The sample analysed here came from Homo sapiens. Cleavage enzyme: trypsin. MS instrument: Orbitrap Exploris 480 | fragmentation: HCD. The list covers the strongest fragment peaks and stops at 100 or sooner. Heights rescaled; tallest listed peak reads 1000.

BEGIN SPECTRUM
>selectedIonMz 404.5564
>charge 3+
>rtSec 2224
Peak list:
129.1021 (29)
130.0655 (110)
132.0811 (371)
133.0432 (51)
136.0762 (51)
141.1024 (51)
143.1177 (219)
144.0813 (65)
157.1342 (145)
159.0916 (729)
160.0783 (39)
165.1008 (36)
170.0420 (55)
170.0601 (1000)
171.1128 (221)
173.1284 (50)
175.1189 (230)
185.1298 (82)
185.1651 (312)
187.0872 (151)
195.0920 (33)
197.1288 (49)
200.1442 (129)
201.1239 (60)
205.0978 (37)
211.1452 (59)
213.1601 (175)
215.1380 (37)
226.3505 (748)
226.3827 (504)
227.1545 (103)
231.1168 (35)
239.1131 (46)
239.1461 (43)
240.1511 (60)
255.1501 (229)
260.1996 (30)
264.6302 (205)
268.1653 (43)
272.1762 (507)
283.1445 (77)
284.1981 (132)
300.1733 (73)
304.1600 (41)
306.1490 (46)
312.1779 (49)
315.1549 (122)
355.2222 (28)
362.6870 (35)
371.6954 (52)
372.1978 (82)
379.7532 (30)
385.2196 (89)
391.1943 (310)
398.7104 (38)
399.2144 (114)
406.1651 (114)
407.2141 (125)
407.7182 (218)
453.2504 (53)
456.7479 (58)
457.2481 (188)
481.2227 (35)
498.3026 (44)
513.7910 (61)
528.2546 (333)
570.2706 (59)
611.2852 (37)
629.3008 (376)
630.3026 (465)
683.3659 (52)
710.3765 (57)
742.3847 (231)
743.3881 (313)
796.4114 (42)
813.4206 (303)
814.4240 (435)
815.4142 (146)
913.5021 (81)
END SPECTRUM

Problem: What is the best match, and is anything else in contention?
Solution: {"WIVALTHSER": "secure, 99%"}

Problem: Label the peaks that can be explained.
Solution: 159.0916 = W immonium; 272.1762 = a2; 629.3008 = y5; 528.2546 = y4; 391.1943 = y3; 813.4206 = y7; 742.3847 = y6; 175.1189 = y1; 264.6302 = y4^2+; 284.1981 = internal IVA; 407.2141 = y7^2+; 315.1549 = y5^2+; 300.1733 = b2; 456.7479 = y8^2+; 371.6954 = y6^2+; 306.1490 = y5-18^2+; 304.1600 = y2; 611.2852 = y5-18; 362.6870 = y6-18^2+

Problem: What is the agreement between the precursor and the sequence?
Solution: Since the calculated m/z is 404.5559, the error works out to +1.2 ppm.

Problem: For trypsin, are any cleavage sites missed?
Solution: Missed cleavages: none.